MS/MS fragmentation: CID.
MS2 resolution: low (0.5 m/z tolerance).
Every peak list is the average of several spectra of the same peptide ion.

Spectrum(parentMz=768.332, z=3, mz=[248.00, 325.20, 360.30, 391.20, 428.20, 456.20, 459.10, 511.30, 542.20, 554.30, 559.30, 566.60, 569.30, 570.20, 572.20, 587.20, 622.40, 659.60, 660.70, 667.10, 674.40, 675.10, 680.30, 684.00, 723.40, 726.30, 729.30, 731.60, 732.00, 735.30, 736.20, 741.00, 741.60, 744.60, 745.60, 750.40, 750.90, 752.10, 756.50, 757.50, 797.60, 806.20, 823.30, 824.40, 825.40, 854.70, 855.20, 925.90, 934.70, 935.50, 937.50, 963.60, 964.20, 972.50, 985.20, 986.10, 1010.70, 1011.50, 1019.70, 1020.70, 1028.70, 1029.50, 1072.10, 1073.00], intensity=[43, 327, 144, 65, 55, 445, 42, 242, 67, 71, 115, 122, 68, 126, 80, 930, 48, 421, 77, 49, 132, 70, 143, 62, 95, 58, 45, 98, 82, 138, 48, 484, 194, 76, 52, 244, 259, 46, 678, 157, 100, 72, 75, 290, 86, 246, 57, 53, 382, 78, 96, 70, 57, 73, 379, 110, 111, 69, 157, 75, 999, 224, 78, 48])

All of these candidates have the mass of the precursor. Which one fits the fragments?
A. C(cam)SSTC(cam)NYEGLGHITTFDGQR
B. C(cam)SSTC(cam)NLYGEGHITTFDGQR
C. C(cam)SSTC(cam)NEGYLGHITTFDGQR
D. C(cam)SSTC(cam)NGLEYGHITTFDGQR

B, C(cam)SSTC(cam)NLYGEGHITTFDGQR.

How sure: near certain
Ions assigned: 1028.70 = y18^2+ | 587.20 = b10^2+ | 741.00 = y13^2+ | 659.60 = y12^2+ | 934.70 = y16^2+ | 985.20 = y17^2+ | 824.40 = y7 | 854.70 = y15^2+ | 1019.70 = y18-H2O^2+ | 360.30 = y3 | 570.20 = y15^3+ | 566.60 = y10^2+ | 797.60 = y14^2+ | 937.50 = y8 | 723.40 = y6 | 825.40 = y7 isotope | 1072.10 = y19^2+ | 823.30 = b7 | 972.50 = b17^2+ | 684.00 = b12^2+ | 248.00 = b2